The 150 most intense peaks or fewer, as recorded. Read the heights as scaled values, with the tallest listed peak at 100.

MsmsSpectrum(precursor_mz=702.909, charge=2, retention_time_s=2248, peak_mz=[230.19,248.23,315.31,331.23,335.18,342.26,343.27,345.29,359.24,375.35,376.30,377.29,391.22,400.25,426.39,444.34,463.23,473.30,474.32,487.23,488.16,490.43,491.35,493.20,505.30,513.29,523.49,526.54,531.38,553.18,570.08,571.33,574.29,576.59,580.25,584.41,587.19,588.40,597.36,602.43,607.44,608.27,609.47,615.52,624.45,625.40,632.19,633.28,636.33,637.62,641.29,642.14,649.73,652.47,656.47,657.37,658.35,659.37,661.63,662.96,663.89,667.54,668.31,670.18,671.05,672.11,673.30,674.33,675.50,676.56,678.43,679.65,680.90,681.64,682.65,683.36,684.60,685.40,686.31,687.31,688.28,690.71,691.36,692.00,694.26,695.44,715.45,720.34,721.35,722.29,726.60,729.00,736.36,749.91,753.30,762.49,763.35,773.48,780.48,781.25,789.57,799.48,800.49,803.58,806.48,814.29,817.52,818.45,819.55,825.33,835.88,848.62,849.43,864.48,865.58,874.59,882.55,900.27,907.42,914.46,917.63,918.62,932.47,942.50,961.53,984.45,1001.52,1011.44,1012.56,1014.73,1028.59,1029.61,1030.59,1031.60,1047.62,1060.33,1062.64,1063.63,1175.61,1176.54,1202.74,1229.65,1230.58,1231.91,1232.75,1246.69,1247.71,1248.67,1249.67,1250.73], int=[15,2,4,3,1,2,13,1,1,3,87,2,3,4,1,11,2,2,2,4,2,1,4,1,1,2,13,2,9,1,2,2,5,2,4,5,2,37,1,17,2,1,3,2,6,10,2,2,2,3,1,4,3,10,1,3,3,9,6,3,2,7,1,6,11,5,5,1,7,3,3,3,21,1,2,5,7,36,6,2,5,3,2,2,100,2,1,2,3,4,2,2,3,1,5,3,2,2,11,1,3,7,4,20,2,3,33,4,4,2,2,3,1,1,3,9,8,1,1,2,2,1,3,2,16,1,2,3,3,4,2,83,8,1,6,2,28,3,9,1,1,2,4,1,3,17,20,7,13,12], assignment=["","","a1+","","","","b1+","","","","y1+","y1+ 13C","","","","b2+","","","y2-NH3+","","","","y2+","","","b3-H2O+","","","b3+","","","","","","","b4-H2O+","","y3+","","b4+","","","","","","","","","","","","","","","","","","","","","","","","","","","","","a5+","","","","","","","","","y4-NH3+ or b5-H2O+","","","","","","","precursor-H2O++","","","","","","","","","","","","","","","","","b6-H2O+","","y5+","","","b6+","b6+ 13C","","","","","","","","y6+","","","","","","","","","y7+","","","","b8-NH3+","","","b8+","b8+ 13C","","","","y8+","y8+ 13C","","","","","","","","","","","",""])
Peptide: [+229.1629]-LTSATNPDK[+229.1629] [99%]
Modified residues: a TMT 6/10/11-plex tag on the N-terminus and a TMT 6/10/11-plex tag on K9 | Monoisotopic mass: 1403.8026 Da | Cleavages seen: 7 of 8 | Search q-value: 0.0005 | Protein match: Phosphatidylinositol 4,5-bisphosphate 3-kinase catalytic subunit gamma isoform (PIK3CG, P48736) | Residues: 502-510 | Organism: Homo sapiens | Observed mass: 1403.803 Da | Order taken from the database: T5-N6

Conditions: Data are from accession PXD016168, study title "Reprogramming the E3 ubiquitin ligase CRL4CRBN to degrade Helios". Derived from Homo sapiens. Sample details: run type: fraction series; strain: Jurkat; material: cells; health: T-cell acute lymphoblastic leukemia cell line; time: 4 hours; tmt channels: vehicle (DMSO) x3, ALV1 1 µM, ALV2 1 µM; fraction: 24. The proteins underwent trypsin digestion. Run on Orbitrap Fusion Lumos, fragmented with CID. Fragment m/z values are accurate only to about 0.5.